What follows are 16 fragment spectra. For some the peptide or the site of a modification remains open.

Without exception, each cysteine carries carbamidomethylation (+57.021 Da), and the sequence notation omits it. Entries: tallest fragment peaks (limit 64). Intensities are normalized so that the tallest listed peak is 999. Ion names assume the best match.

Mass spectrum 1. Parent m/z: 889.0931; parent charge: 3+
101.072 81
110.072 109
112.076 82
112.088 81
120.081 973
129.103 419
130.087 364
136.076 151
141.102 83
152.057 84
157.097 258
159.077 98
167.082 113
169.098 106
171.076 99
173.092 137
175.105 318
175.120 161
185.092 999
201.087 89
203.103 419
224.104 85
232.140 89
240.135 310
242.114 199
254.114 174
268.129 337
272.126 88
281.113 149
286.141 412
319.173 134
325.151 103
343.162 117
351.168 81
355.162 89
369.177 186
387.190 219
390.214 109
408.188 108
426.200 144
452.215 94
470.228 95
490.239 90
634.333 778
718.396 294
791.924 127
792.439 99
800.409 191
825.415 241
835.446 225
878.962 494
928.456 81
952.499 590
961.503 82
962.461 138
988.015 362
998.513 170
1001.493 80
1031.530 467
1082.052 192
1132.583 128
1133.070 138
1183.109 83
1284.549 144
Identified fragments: 112.088 [immonium R-NH3]; 120.081 [immonium F]; 141.102 [int PA-CO]; 159.077 [int SA]; 169.098 [int PA]; 175.105 [a2]; 175.120 [y1]; 185.092 [b2-H2O]; 203.103 [b2]; 232.140 [y2]; 286.141 [b3-H2O]; 319.173 [y3]; 387.190 [b4-H2O]; 390.214 [y4]; 634.333 [y6]; 718.396 [y14-H3PO4 2+]; 791.924 [y15-H3PO4 2+]; 800.409 [y8-H3PO4]; 825.415 [b16-NH3 2+]; 835.446 [y16-H3PO4 2+]; 878.962 [y17-H3PO4 2+]; 952.499 [y18-H3PO4 2+]; 988.015 [y19-H3PO4 2+]; 998.513 [y10-H3PO4]; 1001.493 [y18 2+]; 1031.530 [y20-H3PO4 2+]; 1082.052 [y21-H3PO4 2+]; 1132.583 [y22-H3PO4 2+]; 1183.109 [y23-H3PO4 2+]
ID: TTTTTSAFSSFPAIRPTPS[Phospho]PFASGR (0.95); else TTTTTSAFSSFPAIRPT[Phospho]PSPFASGR (0.05)
Same sequence; the site is what is uncertain.

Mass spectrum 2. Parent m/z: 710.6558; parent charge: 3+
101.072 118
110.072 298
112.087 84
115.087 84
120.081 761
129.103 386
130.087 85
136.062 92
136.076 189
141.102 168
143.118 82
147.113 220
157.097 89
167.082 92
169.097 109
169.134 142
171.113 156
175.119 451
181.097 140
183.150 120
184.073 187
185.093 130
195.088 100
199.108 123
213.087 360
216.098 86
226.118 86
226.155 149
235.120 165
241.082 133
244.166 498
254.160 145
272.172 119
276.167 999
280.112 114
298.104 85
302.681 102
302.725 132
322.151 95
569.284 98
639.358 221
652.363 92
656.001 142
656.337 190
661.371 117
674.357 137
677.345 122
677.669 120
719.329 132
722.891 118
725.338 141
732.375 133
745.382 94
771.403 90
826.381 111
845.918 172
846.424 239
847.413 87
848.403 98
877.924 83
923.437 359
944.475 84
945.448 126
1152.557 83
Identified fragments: 101.072 [immonium Q]; 110.072 [immonium H]; 112.087 [immonium R-NH3]; 120.081 [immonium F]; 136.076 [immonium Y]; 157.097 [a2]; 167.082 [b2-H2O]; 175.119 [y1]; 185.093 [b2]; 322.151 [b3]; 725.338 [y6-H3PO4]; 826.381 [y7-H3PO4]; 923.437 [y8-H3PO4]
ID: SPHPSLFQNTPTGS[Phospho]FYNR (0.85)

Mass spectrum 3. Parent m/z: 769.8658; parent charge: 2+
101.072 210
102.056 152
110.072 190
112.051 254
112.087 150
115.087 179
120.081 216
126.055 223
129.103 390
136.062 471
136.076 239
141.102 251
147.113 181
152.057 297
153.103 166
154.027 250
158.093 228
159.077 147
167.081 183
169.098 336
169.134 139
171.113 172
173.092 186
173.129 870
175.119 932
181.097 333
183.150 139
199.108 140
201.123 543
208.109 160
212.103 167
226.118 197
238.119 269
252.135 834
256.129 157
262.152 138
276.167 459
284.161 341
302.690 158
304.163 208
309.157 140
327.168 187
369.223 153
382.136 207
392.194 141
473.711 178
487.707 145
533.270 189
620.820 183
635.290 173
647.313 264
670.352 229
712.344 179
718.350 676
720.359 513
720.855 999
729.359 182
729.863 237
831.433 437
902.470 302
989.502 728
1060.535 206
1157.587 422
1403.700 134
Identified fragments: 102.056 [immonium E]; 112.087 [immonium R-NH3]; 158.093 [y1-NH3]; 173.129 [a2]; 175.119 [y1]; 201.123 [b2]; 238.119 [int PAS-H2O]; 256.129 [int PAS]; 276.167 [y2]; 284.161 [b3-H3PO4]; 327.168 [int PASA]; 382.136 [b3]; 533.270 [y5]; 620.820 [y13-H3PO4 2+]; 647.313 [y6]; 718.350 [y7]; 831.433 [y8]; 902.470 [y9]; 989.502 [y10]; 1060.535 [y11]; 1157.587 [y12]
ID: SLT[Phospho]PASAIANGAETR (0.99)

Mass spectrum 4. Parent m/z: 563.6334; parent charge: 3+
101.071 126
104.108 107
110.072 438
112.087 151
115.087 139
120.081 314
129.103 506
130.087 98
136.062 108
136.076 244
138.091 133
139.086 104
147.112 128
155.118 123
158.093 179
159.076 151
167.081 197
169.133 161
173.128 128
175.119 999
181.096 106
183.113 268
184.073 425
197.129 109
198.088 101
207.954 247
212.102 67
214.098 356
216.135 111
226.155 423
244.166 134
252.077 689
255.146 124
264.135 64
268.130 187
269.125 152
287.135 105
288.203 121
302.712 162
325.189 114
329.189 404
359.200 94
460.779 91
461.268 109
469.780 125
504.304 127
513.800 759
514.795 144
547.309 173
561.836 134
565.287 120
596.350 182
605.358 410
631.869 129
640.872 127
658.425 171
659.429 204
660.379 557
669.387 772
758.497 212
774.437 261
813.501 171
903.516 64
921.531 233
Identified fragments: 101.071 [immonium Q]; 112.087 [immonium R-NH3]; 158.093 [y1-NH3]; 175.119 [y1]; 287.135 [int GASA]; 288.203 [y2]; 460.779 [y8-H2O 2+]; 461.268 [y8-NH3 2+]; 469.780 [y8 2+]; 561.836 [y10 2+]; 596.350 [y11-H2O 2+]; 605.358 [y11 2+]; 631.869 [y12-H2O 2+]; 640.872 [y12 2+]; 660.379 [y13-H2O 2+]; 669.387 [y13 2+]; 921.531 [y8-NH3]
ID: AS[Phospho]IGASAIPRPQTALR (0.65); else ASIGAS[Phospho]AIPRPQTALR (0.25)
Same sequence; the site is what is uncertain.

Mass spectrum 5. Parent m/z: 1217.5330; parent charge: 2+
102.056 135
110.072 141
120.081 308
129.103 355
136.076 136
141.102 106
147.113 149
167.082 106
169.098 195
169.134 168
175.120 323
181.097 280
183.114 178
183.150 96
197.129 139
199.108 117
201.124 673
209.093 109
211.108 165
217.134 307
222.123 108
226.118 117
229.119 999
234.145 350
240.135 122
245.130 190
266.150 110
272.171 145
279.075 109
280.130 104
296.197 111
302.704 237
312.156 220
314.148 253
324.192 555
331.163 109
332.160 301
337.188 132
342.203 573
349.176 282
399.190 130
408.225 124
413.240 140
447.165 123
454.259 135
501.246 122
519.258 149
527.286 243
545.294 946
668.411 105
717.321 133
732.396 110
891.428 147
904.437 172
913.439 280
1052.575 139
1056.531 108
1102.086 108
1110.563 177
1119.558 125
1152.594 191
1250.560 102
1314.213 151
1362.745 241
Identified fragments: 102.056 [a1]; 110.072 [immonium H]; 120.081 [immonium F]; 129.103 [y1-H2O]; 141.102 [int AP-CO]; 147.113 [y1]; 169.098 [int AP]; 169.134 [int PV-CO]; 197.129 [int PV]; 201.124 [a2]; 211.108 [b2-H2O]; 217.134 [int PF-CO]; 229.119 [b2]; 234.145 [y2]; 245.130 [int PF]; 279.075 [int T[Phospho]P]; 312.156 [int PVD]; 314.148 [int PFS-H2O]; 324.192 [b3-H2O]; 331.163 [y3-H2O]; 332.160 [int PFS]; 342.203 [b3]; 349.176 [y3]; 399.190 [int PVDS]; 413.240 [b4]; 527.286 [y5-H2O]; 545.294 [y5]
ID: EVLAPFSMS[Phospho]HTNGRTT[Phospho]PVDSK (0.35); else EVLAPFSMSHT[Phospho]NGRTT[Phospho]PVDSK (0.20); else EVLAPFS[Phospho]MSHTNGRTT[Phospho]PVDSK (0.15); else EVLAPFSMS[Phospho]HTNGRT[Phospho]TPVDSK (0.05)
Same sequence; the site is what is uncertain.

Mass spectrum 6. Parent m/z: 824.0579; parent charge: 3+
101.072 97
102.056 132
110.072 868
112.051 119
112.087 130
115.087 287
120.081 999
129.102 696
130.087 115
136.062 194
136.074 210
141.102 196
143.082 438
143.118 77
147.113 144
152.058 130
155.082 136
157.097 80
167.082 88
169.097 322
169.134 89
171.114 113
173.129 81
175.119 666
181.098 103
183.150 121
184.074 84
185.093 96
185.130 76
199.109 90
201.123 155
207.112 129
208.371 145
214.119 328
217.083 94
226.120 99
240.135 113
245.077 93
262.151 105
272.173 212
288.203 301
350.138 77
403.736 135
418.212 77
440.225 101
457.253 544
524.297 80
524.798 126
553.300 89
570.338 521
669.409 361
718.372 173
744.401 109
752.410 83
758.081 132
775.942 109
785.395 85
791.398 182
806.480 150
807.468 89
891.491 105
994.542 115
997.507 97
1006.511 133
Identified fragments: 102.056 [immonium E]; 110.072 [immonium H]; 112.087 [immonium R-NH3]; 115.087 [a2]; 120.081 [immonium F]; 141.102 [int PA-CO]; 143.082 [b2]; 143.118 [int GI-CO]; 157.097 [int PS-CO]; 167.082 [int PS-H2O]; 169.097 [int PA]; 171.114 [int GI]; 175.119 [y1]; 185.093 [int PS]; 214.119 [b3]; 217.083 [int ES]; 245.077 [int DE]; 403.736 [y7 2+]; 418.212 [b5]; 440.225 [y4-NH3]; 457.253 [y4]; 570.338 [y5]; 669.409 [y6]; 791.398 [p-H3PO4 3+]; 994.542 [y9]; 1006.511 [y19-H3PO4 2+]
ID: AAAFGIGRPSS[Phospho]HDESTHVLPANR (0.50); else AAAFGIGRPS[Phospho]SHDESTHVLPANR (0.40); else AAAFGIGRPSSHDES[Phospho]THVLPANR (0.05)
Same sequence; the site is what is uncertain.

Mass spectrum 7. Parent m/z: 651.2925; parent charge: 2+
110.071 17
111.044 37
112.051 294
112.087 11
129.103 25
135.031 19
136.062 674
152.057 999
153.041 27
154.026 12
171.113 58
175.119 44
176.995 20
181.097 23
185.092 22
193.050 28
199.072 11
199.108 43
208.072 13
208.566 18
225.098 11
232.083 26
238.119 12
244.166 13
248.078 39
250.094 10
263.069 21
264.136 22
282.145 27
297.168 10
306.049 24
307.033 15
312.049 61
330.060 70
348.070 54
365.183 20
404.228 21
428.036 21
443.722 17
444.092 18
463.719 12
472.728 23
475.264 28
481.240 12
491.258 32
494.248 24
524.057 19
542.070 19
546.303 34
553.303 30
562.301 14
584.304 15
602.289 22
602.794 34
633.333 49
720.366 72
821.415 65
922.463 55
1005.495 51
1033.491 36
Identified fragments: 112.087 [immonium R-NH3]; 171.113 [a2]; 175.119 [y1]; 181.097 [b2-H2O]; 199.108 [b2]; 282.145 [b3-H3PO4]; 404.228 [y4]; 475.264 [y5]; 546.303 [y6]; 633.333 [y7]; 720.366 [y8]; 821.415 [y9]; 922.463 [y10]; 1005.495 [y11-H3PO4]
ID: TPT[Phospho]TTSSAASAAR (0.85); else T[Phospho]PTTTSSAASAAR (0.15)
Same sequence; the site is what is uncertain.

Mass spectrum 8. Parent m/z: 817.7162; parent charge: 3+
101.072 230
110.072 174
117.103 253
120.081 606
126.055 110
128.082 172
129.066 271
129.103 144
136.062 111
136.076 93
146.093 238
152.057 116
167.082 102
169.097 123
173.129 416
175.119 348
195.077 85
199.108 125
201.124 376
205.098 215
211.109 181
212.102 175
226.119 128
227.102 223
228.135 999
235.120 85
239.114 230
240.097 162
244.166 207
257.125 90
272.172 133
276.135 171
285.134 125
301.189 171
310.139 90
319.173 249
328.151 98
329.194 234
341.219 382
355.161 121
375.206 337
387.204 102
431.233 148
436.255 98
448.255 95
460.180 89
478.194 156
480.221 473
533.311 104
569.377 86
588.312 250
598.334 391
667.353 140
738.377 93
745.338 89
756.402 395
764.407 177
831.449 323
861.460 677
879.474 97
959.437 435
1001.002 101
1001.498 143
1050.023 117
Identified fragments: 101.072 [immonium Q]; 120.081 [immonium F]; 175.119 [y1]; 211.109 [b2-NH3]; 228.135 [b2]; 310.139 [int PET-H2O]; 319.173 [y3]; 328.151 [int PET]; 355.161 [int PAAD]; 375.206 [b3]; 756.402 [y7]; 1001.498 [y10]
ID: VQFAPETS[Phospho]PAADGVASSPPKDGSR (0.55); else VQFAPETSPAADGVASS[Phospho]PPKDGSR (0.15); else VQFAPET[Phospho]SPAADGVASSPPKDGSR (0.10); else VQFAPETSPAADGVAS[Phospho]SPPKDGSR (0.05)
Same sequence; the site is what is uncertain.

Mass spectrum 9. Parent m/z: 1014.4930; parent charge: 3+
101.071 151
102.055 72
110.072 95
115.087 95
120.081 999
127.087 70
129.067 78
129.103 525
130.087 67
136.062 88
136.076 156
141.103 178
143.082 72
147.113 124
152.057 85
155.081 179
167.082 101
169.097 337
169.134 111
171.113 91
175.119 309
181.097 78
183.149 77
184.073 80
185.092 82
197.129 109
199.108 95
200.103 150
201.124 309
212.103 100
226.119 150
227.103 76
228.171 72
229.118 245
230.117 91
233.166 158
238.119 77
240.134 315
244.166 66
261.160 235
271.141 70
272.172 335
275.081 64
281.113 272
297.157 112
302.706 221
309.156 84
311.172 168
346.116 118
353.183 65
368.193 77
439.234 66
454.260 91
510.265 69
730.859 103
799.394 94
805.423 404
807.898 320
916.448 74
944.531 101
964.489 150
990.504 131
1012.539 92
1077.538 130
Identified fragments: 101.071 [immonium Q]; 120.081 [immonium F]; 136.076 [immonium Y]; 175.119 [y1]; 212.103 [int PGG]; 233.166 [a2]; 261.160 [b2]; 272.172 [y2]; 309.156 [int PGPG]; 311.172 [y5 2+]; 730.859 [y14 2+]; 805.423 [y7]; 807.898 [y16 2+]; 916.448 [y8-NH3]; 990.504 [y9]; 1077.538 [y10]
ID: LFVKPGGLTSS[Phospho]PYPGPGTQSGQPSSYVPR (0.50); else LFVKPGGLTS[Phospho]SPYPGPGTQSGQPSSYVPR (0.15); else LFVKPGGLTSSPY[Phospho]PGPGTQSGQPSSYVPR (0.15); else LFVKPGGLT[Phospho]SSPYPGPGTQSGQPSSYVPR (0.10)
Same sequence; the site is what is uncertain.

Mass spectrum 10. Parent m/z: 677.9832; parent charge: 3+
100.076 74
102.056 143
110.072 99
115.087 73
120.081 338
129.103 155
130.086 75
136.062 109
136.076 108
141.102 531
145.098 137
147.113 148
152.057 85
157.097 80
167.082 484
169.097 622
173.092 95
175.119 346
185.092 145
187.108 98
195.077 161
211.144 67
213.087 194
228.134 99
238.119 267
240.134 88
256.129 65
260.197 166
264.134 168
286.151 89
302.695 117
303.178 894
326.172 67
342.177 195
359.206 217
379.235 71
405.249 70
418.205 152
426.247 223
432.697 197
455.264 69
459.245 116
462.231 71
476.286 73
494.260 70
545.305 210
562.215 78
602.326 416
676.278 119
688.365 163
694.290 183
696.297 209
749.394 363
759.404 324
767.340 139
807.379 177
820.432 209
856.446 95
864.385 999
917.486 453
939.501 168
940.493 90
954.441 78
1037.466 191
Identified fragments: 102.056 [immonium E]; 136.076 [immonium Y]; 175.119 [y1]; 286.151 [y2-NH3]; 303.178 [y2]; 418.205 [y3]; 426.247 [b4-H3PO4]; 432.697 [y7 2+]; 562.215 [int PAYDD]; 694.290 [b6-H2O]; 696.297 [y5]; 767.340 [y6]; 807.379 [b7-H2O]; 856.446 [b8-H3PO4]; 864.385 [y7]; 1037.466 [b9-H2O]
ID: RTS[Phospho]VSTIETLPAYDDQR (0.55); else RT[Phospho]SVSTIETLPAYDDQR (0.30); else RTSVS[Phospho]TIETLPAYDDQR (0.10)
Same sequence; the site is what is uncertain.

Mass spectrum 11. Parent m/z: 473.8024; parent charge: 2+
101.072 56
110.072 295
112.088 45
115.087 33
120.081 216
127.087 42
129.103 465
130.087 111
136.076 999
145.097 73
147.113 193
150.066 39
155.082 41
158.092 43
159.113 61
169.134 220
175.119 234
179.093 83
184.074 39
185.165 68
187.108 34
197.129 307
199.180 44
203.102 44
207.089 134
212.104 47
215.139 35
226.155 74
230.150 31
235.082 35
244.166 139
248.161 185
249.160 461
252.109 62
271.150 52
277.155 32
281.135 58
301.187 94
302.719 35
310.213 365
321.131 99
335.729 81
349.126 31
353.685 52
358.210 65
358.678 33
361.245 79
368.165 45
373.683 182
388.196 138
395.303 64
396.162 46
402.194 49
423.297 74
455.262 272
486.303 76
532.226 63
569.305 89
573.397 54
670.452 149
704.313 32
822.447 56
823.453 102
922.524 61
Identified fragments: 129.103 [y1-H2O]; 130.087 [y1-NH3]; 136.076 [immonium Y]; 147.113 [y1]; 230.150 [y2-H2O]; 248.161 [y2]; 249.160 [a2]; 277.155 [b2]; 310.213 [int LPV]; 335.729 [y6 2+]; 361.245 [y3]; 423.297 [int LPVL]; 455.262 [b4-H2O]; 573.397 [y5]; 670.452 [y6]
ID: YLPVLITK (0.95)

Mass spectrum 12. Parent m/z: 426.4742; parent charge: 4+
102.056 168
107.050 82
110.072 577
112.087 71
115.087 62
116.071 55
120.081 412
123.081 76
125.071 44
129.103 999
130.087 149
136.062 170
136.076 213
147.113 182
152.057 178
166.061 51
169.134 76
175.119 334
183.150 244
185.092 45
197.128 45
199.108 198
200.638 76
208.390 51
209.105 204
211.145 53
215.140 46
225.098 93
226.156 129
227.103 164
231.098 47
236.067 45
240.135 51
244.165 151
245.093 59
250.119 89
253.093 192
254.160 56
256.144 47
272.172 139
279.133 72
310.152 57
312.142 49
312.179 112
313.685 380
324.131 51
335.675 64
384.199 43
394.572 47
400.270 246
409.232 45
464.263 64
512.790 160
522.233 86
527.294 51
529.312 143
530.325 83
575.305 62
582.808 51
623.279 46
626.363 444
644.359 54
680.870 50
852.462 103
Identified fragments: 102.056 [immonium E]; 110.072 [immonium H]; 112.087 [immonium R-NH3]; 175.119 [y1]; 209.105 [b2]; 310.152 [b3]; 312.142 [b6-H2O 2+]; 313.685 [y5 2+]; 522.233 [b5-H2O]; 529.312 [y4]; 623.279 [b6-H2O]; 626.363 [y5]; 852.462 [y7]
ID: AHTETTPLPEPPKER (0.90)

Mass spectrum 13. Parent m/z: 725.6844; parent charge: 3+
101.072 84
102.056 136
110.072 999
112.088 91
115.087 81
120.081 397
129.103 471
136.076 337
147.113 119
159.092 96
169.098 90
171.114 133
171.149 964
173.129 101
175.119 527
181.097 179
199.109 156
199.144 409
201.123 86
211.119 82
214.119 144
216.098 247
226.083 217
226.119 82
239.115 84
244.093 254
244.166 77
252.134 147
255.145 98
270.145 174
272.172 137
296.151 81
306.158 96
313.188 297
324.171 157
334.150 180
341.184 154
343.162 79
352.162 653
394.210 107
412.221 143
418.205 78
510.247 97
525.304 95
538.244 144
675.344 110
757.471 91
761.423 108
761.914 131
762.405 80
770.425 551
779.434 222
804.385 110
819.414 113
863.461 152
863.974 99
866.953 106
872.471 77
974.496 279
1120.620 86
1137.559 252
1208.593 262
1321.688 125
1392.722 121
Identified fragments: 102.056 [immonium E]; 110.072 [immonium H]; 112.088 [immonium R-NH3]; 159.092 [immonium W]; 175.119 [y1]; 255.145 [y2-NH3]; 272.172 [y2]; 324.171 [a3]; 334.150 [b3-H2O]; 352.162 [b3]; 510.247 [a4]; 538.244 [b4]; 757.471 [y7]; 770.425 [y14-H3PO4 2+]; 819.414 [y14 2+]; 863.461 [y15-H3PO4 2+]; 1120.620 [y10]
ID: [Acetyl]-ATHWPPRS[Phospho]PHEALISTPR (0.90)

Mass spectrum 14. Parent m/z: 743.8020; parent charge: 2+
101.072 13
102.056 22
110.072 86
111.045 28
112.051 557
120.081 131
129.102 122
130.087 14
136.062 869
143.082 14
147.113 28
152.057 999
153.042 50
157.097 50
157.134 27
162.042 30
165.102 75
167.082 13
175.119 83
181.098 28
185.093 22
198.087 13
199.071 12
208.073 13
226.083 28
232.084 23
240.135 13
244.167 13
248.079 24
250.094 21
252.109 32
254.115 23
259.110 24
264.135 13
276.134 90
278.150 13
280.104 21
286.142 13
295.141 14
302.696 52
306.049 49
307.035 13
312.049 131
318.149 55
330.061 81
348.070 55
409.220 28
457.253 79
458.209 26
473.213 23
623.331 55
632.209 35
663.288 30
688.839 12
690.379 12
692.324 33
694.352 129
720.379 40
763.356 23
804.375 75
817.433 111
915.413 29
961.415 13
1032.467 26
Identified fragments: 102.056 [immonium E]; 129.102 [a2]; 157.097 [b2]; 175.119 [y1]; 286.142 [b3]; 692.324 [y6]; 763.356 [y7]; 961.415 [y9-H3PO4]; 1032.467 [y10-H3PO4]
ID: GVEAAS[Phospho]EAGTETER (0.90)

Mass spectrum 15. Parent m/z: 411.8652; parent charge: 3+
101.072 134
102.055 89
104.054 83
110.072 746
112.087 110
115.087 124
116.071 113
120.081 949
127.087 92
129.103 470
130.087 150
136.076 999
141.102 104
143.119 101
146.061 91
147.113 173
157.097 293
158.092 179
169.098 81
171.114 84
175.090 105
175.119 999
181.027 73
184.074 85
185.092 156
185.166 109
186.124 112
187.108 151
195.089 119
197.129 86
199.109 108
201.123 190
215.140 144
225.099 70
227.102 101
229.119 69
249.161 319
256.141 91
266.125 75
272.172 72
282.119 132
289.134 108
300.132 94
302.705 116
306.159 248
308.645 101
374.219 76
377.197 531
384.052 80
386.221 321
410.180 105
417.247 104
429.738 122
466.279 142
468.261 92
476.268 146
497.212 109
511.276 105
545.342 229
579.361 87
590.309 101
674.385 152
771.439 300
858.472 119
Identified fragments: 101.072 [immonium Q]; 104.054 [immonium M]; 110.072 [immonium H]; 112.087 [immonium R-NH3]; 120.081 [immonium F]; 158.092 [y1-NH3]; 175.119 [y1]; 282.119 [b3]; 289.134 [y2-NH3]; 306.159 [y2]; 377.197 [y3]; 410.180 [b4]; 476.268 [y4]; 497.212 [b5]; 590.309 [y5]
ID: SGHQSFNVAMR (0.99)

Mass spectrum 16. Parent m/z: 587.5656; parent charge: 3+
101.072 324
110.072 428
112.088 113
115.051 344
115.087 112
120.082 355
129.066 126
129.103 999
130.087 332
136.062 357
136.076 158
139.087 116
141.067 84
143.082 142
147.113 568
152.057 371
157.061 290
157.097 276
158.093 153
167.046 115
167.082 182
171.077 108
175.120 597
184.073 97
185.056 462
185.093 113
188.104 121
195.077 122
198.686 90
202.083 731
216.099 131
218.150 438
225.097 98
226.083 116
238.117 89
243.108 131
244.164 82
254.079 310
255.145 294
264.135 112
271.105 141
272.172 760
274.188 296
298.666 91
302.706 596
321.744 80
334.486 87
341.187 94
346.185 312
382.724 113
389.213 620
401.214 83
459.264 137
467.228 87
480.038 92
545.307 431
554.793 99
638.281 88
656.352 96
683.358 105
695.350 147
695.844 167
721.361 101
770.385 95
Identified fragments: 110.072 [immonium H]; 112.088 [immonium R-NH3]; 136.076 [immonium Y]; 158.093 [y1-NH3]; 175.120 [y1]; 188.104 [a2]; 216.099 [b2]; 298.666 [y5 2+]; 346.185 [y3]; 459.264 [y4]; 467.228 [y8 2+]; 638.281 [y12-H3PO4 2+]; 683.358 [y6]; 770.385 [y7]
ID: NTGDS[Phospho]GSEYSSHIGNR (0.55); else NTGDSGS[Phospho]EYSSHIGNR (0.35)
Same sequence; the site is what is uncertain.

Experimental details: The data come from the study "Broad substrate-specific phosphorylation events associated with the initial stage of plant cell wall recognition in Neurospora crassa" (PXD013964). Material from Neurospora crassa was analysed. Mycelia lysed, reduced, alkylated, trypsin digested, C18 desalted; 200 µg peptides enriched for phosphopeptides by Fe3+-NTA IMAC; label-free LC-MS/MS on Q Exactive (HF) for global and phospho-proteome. enzyme=trypsin.